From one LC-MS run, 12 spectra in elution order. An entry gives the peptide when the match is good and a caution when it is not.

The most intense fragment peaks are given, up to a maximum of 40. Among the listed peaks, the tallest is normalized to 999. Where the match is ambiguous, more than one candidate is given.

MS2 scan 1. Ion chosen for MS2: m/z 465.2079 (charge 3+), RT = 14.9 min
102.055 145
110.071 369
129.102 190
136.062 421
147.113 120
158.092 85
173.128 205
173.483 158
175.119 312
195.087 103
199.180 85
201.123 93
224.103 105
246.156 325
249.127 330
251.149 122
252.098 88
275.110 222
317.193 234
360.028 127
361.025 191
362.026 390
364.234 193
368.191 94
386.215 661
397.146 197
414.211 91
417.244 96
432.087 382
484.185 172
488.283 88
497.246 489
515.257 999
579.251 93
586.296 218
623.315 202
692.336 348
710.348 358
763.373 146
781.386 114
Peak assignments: 102.055 [imm. E], 110.071 [imm. H], 158.092 [y1-NH3], 175.119 [y1], 195.087 [internal HG], 199.180 [a2], 246.156 [y2], 251.149 [internal IH], 317.193 [y3], 364.234 [b3], 386.215 [y4-H3PO4], 397.146 [internal HGSD], 515.257 [y5-H3PO4], 586.296 [y6-H3PO4], 623.315 [b6], 692.336 [b7-H2O], 710.348 [b7], 763.373 [b8-H2O], 781.386 [b8]
What it could be:
1) IIHGSDSAES(+79.97)AAR (0.99)
Neutral mass: 1392.602 Da; Cleavage: one end was not made by the enzyme

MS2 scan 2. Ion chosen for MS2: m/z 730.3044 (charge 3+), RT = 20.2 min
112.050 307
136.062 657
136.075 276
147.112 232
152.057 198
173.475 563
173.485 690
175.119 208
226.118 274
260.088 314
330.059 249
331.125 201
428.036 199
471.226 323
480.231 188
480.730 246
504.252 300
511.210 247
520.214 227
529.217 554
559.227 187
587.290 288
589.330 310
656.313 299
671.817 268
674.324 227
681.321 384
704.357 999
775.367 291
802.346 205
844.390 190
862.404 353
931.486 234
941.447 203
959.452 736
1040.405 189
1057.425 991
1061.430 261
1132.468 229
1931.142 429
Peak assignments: 136.075 [imm. Y], 175.119 [y1], 226.118 [internal PQ], 260.088 [b3], 331.125 [b4], 480.231 [y9-H3PO4++], 504.252 [y4], 520.214 [y9-H2O++], 529.217 [y9++], 587.290 [y5-H3PO4], 674.324 [y6-H3PO4], 775.367 [y7-H3PO4], 862.404 [y8-H3PO4], 959.452 [y9-H3PO4], 1040.405 [y9-NH3], 1057.425 [y9], 1061.430 [b13], 1132.468 [b14]
What it could be:
1) GSDAPQGGGYGGGAPSTST(+79.97)NTNR (0.75)
2) GSDAPQGGGYGGGAPSTS(+79.97)TNTNR (0.10)
Same sequence; the site is what is uncertain.
Neutral mass: 2187.891 Da

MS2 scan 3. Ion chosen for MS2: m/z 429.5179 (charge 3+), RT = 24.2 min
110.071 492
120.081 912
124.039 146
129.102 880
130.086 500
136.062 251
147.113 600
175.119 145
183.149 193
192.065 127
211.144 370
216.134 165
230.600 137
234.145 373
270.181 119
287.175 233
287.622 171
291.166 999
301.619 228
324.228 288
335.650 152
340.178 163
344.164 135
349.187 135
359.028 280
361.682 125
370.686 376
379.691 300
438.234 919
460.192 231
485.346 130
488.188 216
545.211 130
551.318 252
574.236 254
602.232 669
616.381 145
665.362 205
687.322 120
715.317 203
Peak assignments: 110.071 [imm. H], 120.081 [imm. F], 129.102 [y1-H2O], 130.086 [y1-NH3], 147.113 [y1], 216.134 [y2-H2O], 234.145 [y2], 291.166 [y3], 438.234 [y4], 551.318 [y5], 665.362 [y6]
What it could be:
1) MGT(+79.97)NHNLFGSK via the M+1 peak (0.98)
Neutral mass: 1285.532 Da (M+1 peak)

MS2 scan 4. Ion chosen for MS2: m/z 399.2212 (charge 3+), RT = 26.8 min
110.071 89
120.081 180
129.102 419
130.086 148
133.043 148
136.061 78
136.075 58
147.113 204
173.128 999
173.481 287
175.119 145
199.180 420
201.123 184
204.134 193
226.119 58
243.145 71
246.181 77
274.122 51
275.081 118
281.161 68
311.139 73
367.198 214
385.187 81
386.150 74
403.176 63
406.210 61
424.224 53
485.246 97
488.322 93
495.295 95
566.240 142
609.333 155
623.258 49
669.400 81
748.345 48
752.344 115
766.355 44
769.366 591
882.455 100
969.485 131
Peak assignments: 129.102 [y1-H2O], 130.086 [y1-NH3], 133.043 [imm. C(cam)], 136.075 [imm. Y], 147.113 [y1], 173.128 [internal IS-CO], 199.180 [a2], 201.123 [internal IS], 204.134 [y2], 243.145 [internal NK], 274.122 [internal LC(+57.02)], 275.081 [internal C(+57.02)N], 367.198 [y3], 385.187 [y6++], 403.176 [internal C(+57.02)NK], 406.210 [internal NKY], 485.246 [y8++], 495.295 [y4], 566.240 [internal C(+57.02)NKY], 609.333 [y5], 752.344 [y6-NH3], 769.366 [y6], 882.455 [y7], 969.485 [y8]
What it could be:
1) IISLC(+57.02)NKYGK (0.99)
Neutral mass: 1194.642 Da

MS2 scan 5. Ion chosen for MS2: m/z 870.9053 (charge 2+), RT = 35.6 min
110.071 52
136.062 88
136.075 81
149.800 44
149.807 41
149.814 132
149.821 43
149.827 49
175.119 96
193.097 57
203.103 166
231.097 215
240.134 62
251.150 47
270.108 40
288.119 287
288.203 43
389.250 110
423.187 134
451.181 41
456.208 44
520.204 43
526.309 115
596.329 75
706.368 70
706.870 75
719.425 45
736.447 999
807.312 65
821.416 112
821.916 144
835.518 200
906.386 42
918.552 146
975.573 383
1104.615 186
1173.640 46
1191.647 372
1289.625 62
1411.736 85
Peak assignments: 110.071 [imm. H], 136.075 [imm. Y], 175.119 [y1], 203.103 [a2], 231.097 [b2], 251.150 [internal LH], 270.108 [b3-H2O], 288.119 [b3], 288.203 [y2], 389.250 [y3], 423.187 [a4], 451.181 [b4], 520.204 [b5-H2O], 526.309 [y4], 596.329 [y11-H3PO4++], 706.368 [y13-H3PO4++], 706.870 [y13-H3PO4++ M+1], 719.425 [y6-NH3], 736.447 [y6], 807.312 [b8-H3PO4], 821.416 [p-H3PO4++], 821.916 [p-H3PO4++ M+1], 835.518 [y7], 906.386 [b9-H3PO4], 918.552 [y8-H3PO4], 975.573 [y9-H3PO4], 1104.615 [y10-H3PO4], 1191.647 [y11-H3PO4], 1289.625 [y11], 1411.736 [y13-H3PO4]
What it could be:
1) TEGYSEGT(+79.97)VPLHTLR via the M+1 peak (0.99)
Neutral mass: 1739.796 Da (M+1 peak)

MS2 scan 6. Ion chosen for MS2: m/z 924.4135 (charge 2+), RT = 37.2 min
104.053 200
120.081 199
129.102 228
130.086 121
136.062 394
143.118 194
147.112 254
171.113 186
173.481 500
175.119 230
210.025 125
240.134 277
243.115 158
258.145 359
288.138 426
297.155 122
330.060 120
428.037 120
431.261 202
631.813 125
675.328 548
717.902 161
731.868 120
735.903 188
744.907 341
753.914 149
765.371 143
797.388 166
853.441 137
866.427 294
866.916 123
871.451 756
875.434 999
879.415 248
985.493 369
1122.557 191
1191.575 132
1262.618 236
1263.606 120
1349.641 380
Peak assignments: 104.053 [imm. M], 129.102 [a2], 130.086 [y1-NH3], 143.118 [internal GI-CO], 147.112 [y1], 171.113 [internal GI], 288.138 [b3], 431.261 [y4], 631.813 [y12-H3PO4++], 675.328 [y6], 731.868 [y14-H3PO4++], 765.371 [b8-H3PO4], 797.388 [y15-H3PO4++], 853.441 [y8-H2O], 871.451 [y8], 875.434 [p-H3PO4++], 879.415 [b9-H3PO4], 985.493 [y9], 1122.557 [y10], 1191.575 [y11-H3PO4], 1262.618 [y12-H3PO4], 1349.641 [y13-H3PO4]
What it could be:
1) GVMISAS(+79.97)HNPVEDNGIK (0.95)
Neutral mass: 1846.812 Da; Cleavage: one end was not made by the enzyme

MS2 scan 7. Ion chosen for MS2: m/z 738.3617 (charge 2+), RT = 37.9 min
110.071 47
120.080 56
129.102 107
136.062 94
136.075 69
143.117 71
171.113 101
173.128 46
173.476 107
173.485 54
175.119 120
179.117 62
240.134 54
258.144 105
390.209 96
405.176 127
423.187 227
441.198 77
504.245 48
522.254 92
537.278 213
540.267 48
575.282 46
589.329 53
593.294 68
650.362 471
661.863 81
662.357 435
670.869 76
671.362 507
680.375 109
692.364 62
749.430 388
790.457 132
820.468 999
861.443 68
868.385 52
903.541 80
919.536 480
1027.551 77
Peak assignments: 120.080 [imm. F], 143.117 [internal VA-CO], 171.113 [internal VA], 175.119 [y1], 240.134 [internal EK-H2O], 258.144 [internal EK], 390.209 [y4], 537.278 [y5], 650.362 [y6], 749.430 [y7], 820.468 [y8], 919.536 [y9]
What it could be:
1) MS(+79.97)EKVAVLFTGGR via the M+1 peak (0.99)
Neutral mass: 1474.709 Da (M+1 peak)

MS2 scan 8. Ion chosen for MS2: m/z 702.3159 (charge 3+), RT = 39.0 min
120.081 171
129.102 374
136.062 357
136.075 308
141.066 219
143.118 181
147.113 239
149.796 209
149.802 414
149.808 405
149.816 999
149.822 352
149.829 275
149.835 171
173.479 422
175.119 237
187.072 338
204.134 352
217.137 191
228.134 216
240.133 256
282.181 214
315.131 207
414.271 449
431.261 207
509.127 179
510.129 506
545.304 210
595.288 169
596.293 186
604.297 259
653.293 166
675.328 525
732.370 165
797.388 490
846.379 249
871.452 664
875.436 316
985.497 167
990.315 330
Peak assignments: 129.102 [y1-H2O], 147.113 [y1], 187.072 [b2], 228.134 [internal AGV], 315.131 [b4], 431.261 [y4], 596.293 [y11-H3PO4++], 675.328 [y6], 797.388 [y15-H3PO4++], 846.379 [y15++], 871.452 [y8], 875.436 [y17-H3PO4++], 985.497 [y9]
What it could be:
1) ADAGVMISAS(+79.97)HNPVEDNGIK (0.90)
2) ADAGVMIS(+79.97)ASHNPVEDNGIK (0.10)
Same sequence; the site is what is uncertain.
Neutral mass: 2103.926 Da; Cleavage: one end was not made by the enzyme

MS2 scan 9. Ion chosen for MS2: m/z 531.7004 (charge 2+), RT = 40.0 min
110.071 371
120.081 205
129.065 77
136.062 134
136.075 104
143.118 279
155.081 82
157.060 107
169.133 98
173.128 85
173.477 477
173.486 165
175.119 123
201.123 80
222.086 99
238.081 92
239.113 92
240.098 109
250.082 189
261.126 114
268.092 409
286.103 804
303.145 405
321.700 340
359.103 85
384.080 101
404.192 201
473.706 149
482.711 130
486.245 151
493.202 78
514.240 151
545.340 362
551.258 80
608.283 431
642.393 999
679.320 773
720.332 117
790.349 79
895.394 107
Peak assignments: 110.071 [imm. H], 120.081 [imm. F], 129.065 [internal AG], 157.060 [b2-H3PO4], 239.113 [internal TH], 286.103 [b3-H3PO4], 303.145 [y2], 384.080 [b3], 404.192 [y3], 482.711 [p-H3PO4++], 551.258 [y4], 608.283 [y5], 679.320 [y6], 790.349 [y7-H2O], 895.394 [y8]
What it could be:
1) S(+79.97)SEAGFTHF (0.75)
2) SS(+79.97)EAGFTHF (0.25)
Same sequence; the site is what is uncertain.
Neutral mass: 1061.386 Da

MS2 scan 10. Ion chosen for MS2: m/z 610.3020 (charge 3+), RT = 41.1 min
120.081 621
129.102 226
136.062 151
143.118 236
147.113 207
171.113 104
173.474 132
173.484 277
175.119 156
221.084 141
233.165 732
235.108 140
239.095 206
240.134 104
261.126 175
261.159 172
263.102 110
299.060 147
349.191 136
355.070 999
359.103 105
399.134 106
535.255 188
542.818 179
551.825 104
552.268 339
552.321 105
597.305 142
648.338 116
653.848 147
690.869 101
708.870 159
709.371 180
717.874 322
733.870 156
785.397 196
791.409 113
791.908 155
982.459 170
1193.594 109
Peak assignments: 120.081 [imm. F], 175.119 [y1], 235.108 [a2], 263.102 [b2], 733.870 [y13++]
What it could be:
1) DFVLELEQKADHGGNR via the M+1 peak (0.45)
Neutral mass: 1827.884 Da (M+1 peak)

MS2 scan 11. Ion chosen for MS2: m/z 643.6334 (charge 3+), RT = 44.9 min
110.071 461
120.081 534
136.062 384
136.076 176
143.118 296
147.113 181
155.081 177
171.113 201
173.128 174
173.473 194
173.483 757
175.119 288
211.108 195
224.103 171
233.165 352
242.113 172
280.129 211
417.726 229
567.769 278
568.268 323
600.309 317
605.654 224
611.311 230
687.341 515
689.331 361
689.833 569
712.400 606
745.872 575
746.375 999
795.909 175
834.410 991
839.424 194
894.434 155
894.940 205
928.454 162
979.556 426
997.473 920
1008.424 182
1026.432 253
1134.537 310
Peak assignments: 110.071 [imm. H], 120.081 [imm. F], 136.076 [imm. Y], 143.118 [internal LG-CO], 155.081 [b2-H3PO4], 171.113 [internal LG], 175.119 [y1], 242.113 [b3-H3PO4], 417.726 [b9-H3PO4++], 567.769 [y9++], 568.268 [y9++ M+1], 600.309 [y5], 687.341 [y6], 689.331 [y12++], 689.833 [y12++ M+1], 745.872 [y13++], 746.375 [y13++ M+1], 834.410 [y7], 997.473 [y8], 1134.537 [y9]
What it could be:
1) AT(+79.97)SVLGSVHYFSPEQAR (0.75)
2) ATS(+79.97)VLGSVHYFSPEQAR (0.25)
Same sequence; the site is what is uncertain.
Neutral mass: 1927.878 Da

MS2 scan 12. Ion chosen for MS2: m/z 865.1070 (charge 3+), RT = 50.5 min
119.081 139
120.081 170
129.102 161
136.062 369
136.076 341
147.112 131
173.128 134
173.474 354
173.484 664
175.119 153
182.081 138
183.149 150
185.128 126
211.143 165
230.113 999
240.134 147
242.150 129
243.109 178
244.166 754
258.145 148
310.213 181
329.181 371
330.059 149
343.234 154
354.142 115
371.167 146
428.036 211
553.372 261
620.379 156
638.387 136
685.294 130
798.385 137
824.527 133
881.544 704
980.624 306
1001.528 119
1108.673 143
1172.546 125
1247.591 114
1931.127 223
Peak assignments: 120.081 [imm. F], 129.102 [y1-H2O], 147.112 [y1], 183.149 [internal PI-CO], 211.143 [internal PI], 230.113 [b2], 243.109 [internal NQ], 244.166 [y2], 310.213 [internal PIV], 329.181 [b3], 343.234 [y3], 371.167 [internal NQQ], 553.372 [y5], 824.527 [y8], 881.544 [y9], 980.624 [y10], 1108.673 [y11]
What it could be:
1) TQVPSGSS(+79.97)ASFINQQVGGLTPIVPK via the M+1 peak (0.20)
2) TQVPSGSSAS(+79.97)FINQQVGGLTPIVPK via the M+1 peak (0.20)
3) TQVPSGS(+79.97)SASFINQQVGGLTPIVPK via the M+1 peak (0.20)
4) TQVPS(+79.97)GSSASFINQQVGGLTPIVPK via the M+1 peak (0.20)
Same sequence; the site is what is uncertain.
Neutral mass: 2592.299 Da (M+1 peak)

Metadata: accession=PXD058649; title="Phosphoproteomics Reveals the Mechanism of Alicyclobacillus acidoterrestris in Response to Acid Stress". Taxonomy: Alicyclobacillus acidoterrestris. The study asks how the juice-spoilage bacterium Alicyclobacillus acidoterrestris responds to acid stress at the level of protein phosphorylation. Log-phase cells were moved into medium at pH 2.0, 2.5, 3.0 or 4.0 (control) for 20 or 60 minutes and analysed by quantitative phosphoproteomics. Peptides were produced with trypsin as the protease. Instrument: Q Exactive HF; fragmentation: HCD.